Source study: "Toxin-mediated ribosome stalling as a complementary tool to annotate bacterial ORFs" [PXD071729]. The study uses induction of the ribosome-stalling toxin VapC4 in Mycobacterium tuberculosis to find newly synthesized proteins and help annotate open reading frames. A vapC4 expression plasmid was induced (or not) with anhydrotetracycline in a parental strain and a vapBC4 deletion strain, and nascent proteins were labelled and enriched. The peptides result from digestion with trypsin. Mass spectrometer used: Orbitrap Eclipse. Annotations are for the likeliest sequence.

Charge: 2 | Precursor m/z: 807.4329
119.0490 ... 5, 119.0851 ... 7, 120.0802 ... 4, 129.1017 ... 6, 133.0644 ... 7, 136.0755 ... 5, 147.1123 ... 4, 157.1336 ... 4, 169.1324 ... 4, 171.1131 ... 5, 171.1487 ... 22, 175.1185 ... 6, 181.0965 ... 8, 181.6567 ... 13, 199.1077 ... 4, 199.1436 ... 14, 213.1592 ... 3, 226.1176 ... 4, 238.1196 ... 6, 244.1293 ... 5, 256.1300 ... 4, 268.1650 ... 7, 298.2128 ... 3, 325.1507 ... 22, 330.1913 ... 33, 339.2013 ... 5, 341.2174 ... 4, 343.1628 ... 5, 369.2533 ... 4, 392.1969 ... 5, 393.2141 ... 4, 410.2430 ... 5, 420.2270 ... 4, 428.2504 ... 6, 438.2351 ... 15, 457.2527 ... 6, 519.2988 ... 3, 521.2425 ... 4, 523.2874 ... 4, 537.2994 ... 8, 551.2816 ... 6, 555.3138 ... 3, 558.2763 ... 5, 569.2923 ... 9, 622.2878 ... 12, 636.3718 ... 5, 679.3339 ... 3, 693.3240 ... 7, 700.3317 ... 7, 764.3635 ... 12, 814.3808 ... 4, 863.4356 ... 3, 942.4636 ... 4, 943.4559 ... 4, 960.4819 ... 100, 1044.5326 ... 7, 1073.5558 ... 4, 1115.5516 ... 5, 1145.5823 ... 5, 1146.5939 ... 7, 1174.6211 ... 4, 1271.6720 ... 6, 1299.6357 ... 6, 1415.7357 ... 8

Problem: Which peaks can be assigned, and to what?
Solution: 129.1017 -> y1-H2O, 147.1123 -> y1, 171.1131 -> VA internal, 171.1487 -> a2, 181.0965 -> PT-H2O internal, 199.1077 -> PT internal, 199.1436 -> b2, 238.1196 -> GPT-H2O internal, 244.1293 -> y2-NH3, 256.1300 -> GPT internal, 268.1650 -> b3-H2O, 339.2013 -> PVAA internal, 343.1628 -> SGPT internal, 392.1969 -> y3, 521.2425 -> y4, 523.2874 -> b6-H2O, 569.2923 -> PVAATE internal, 622.2878 -> y5, 636.3718 -> b7-H2O, 693.3240 -> y6, 764.3635 -> y7, 863.4356 -> y8, 942.4636 -> y9-H2O, 943.4559 -> y9-NH3, 960.4819 -> y9, 1073.5558 -> y10, 1174.6211 -> y11, 1271.6720 -> y12, 1415.7357 -> y14

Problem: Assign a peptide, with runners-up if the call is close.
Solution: VVSGPTIPVAATEMNK (99%)

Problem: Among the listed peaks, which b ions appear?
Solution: b2.

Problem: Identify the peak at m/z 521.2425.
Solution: That peak, m/z 521.2425, is y4: the last 4 residues (EMNK), charge 1+.

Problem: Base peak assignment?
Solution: m/z 960.4819 represents y9, namely the last 9 residues (PVAATEMNK), charge 1+.